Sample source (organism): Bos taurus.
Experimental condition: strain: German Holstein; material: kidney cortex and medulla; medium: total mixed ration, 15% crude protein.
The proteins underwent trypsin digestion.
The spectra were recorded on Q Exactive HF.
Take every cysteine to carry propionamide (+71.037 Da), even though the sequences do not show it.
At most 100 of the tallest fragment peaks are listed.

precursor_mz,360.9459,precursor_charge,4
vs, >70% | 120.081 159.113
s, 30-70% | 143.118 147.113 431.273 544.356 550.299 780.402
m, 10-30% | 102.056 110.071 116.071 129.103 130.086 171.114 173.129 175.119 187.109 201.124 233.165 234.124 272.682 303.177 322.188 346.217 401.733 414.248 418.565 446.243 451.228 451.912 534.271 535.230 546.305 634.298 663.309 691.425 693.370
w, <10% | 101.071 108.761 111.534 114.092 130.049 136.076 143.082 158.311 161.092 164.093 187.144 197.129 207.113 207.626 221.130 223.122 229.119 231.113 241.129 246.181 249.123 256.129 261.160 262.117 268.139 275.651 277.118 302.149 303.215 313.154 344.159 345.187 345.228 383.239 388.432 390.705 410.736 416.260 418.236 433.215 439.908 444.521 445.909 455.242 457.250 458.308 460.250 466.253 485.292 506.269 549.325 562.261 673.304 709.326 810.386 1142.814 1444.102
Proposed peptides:
1. STRFEEFLQRK (secure)
Chemical formula: C64H101N19O19
Monoisotopic mass: 1439.7521 Da
Matched intensity: 38%
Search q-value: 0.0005
Precursor neutral mass: 1439.754 Da
Fragment matches: immonium F at 120.081, y1 at 147.113, y3 at 431.273, y4 at 544.356, y10^3+ at 451.912, immonium E at 102.056, y1-18 at 129.103, y5^2+ at 346.217, y1-17 at 130.086, y5 at 691.425, internal-TRFE at 534.271, y3-17 at 414.248, y6-18^2+ at 401.733, y4^2+ at 272.682, b3 at 345.187, internal-RFEE at 562.261, y2 at 303.215, a2 at 161.092, y7-18^2+ at 466.253, b5-18^2+ at 302.149, y9^3+ at 418.236, y3-17^2+ at 207.626, immonium Q at 101.071, y6^2+ at 410.736, b3-18^2+ at 164.093